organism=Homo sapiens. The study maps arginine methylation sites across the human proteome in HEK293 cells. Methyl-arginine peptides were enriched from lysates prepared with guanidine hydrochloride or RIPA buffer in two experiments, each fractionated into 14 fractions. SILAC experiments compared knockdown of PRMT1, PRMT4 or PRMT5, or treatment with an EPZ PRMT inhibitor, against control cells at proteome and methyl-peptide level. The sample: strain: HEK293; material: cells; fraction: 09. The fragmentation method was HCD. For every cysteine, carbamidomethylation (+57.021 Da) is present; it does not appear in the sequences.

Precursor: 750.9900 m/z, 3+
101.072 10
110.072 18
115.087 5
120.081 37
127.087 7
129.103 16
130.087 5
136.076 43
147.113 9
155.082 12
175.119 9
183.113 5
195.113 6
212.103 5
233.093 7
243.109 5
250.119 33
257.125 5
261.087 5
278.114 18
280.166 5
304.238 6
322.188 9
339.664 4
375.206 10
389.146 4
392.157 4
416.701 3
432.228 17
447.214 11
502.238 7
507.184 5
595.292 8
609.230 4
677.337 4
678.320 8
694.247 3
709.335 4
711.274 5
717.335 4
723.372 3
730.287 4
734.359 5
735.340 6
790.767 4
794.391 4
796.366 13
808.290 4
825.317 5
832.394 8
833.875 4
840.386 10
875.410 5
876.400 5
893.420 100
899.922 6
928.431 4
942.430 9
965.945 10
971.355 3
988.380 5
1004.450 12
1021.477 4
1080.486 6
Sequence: NYNDFGNYNQQPSNYGPMK
Reliability: high, 99%
Modified residues: none
Elemental formula: C98H135N27O33S
Source protein: Heterogeneous nuclear ribonucleoproteins A2/B1 (HNRNPA2B1, P22626)
Residues: 299-317
Neutral mass: 2249.948 Da
Stretches of unproven order: N1-Y2, F5-G6, N9-Q10, P17-M18
Fragment matches:
893.420 → y8+
136.076 → imm. Y
120.081 → imm. F
250.119 → a2+
278.114 → b2+
432.228 → y4+
129.103 → y1-H2O+
796.366 → y7+
155.082 → internal-GP
1004.450 → y9-NH3+
447.214 → y8++
101.072 → imm. Q
375.206 → y3+
147.113 → y1+
595.292 → y5+
127.087 → internal-GP-CO
502.238 → y9-H2O++
825.317 → b7+
711.274 → b6+
507.184 → b4+
875.410 → y8-H2O+
130.087 → y1-NH3+
243.109 → internal-NQ
261.087 → b2-NH3+
988.380 → b8+
257.125 → internal-QQ
876.400 → y8-NH3+
1021.477 → y9+
709.335 → y6+
392.157 → b3+
808.290 → b7-NH3+
971.355 → b8-NH3+
694.247 → b6-NH3+